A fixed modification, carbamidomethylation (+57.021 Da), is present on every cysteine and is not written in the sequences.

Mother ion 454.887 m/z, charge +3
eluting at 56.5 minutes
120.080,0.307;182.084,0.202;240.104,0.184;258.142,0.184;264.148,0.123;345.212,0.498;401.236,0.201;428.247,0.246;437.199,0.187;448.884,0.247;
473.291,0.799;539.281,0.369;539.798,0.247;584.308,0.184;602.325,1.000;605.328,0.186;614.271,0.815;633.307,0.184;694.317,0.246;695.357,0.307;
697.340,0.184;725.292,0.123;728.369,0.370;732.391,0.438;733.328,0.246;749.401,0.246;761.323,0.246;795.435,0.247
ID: TM(ox)HDLFEQGLR (90%)
PTMs: oxidation on M2 | Formula: C58H91N17O19S | Intensity explained: 46% | Protein match: long-chain-fatty-acid--CoA ligase (D915_000766, A0A4E0RKK4) | Protein positions: 61-71 | Precursor neutral mass: 1361.639 Da | Order not shown by the fragments: T1-L5, Q8-R11
Peaks accounted for: [(120.080, "imm F"), (448.884, "p-18(3+)"), (473.291, "y4"), (584.308, "y5-18"), (602.325, "y5"), (614.271, "b5"), (697.340, "b6-64"), (749.401, "y6"), (761.323, "b6")]

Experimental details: Sample from Fasciola hepatica. The sample: material: extracellular vesicles from excretory-secretory products; time: adult stage, 5 h culture; extract: gravity flow dialysis isolation. Proteins were proteolysed with trypsin.